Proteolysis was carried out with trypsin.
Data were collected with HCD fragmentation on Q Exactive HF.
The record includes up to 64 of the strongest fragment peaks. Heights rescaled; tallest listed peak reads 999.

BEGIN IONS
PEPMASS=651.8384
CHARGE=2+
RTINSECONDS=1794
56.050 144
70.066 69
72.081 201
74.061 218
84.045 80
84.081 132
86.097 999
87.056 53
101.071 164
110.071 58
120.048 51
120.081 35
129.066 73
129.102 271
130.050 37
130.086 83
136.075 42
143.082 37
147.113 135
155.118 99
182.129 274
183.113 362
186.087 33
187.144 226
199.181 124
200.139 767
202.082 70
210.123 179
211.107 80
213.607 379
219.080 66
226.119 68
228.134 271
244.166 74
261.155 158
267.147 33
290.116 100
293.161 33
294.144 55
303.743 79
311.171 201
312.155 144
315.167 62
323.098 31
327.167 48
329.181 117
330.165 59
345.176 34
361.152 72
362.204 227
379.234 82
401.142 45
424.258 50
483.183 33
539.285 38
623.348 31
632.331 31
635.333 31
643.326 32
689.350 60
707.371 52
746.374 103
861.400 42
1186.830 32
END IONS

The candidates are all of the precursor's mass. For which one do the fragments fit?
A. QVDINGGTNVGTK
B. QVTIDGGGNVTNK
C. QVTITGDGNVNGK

Candidate B.

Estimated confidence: 0.99
Assigned peaks:
* 86.097 = L/I immonium
* 200.139 = a2
* 129.102 = y1-H2O
* 228.134 = b2
* 362.204 = y3
* 74.061 = T immonium
* 311.171 = b3-H2O
* 72.081 = V immonium
* 210.123 = b2-H2O
* 101.071 = a1
* 261.155 = y2
* 312.155 = b3-NH3
* 147.113 = y1
* 84.081 = K-NH3 immonium
* 329.181 = b3
* 746.374 = y8
* 130.086 = y1-NH3
* 211.107 = b2-NH3
* 84.045 = Q-NH3 immonium
* 315.167 = NVT internal
* 689.350 = y7
* 330.165 = TID internal
* 87.056 = N immonium
* 424.258 = b4-H2O
* 861.400 = y9
* 539.285 = b5-H2O
* 345.176 = y3-NH3
* 643.326 = precursor-NH3++
* 632.331 = y6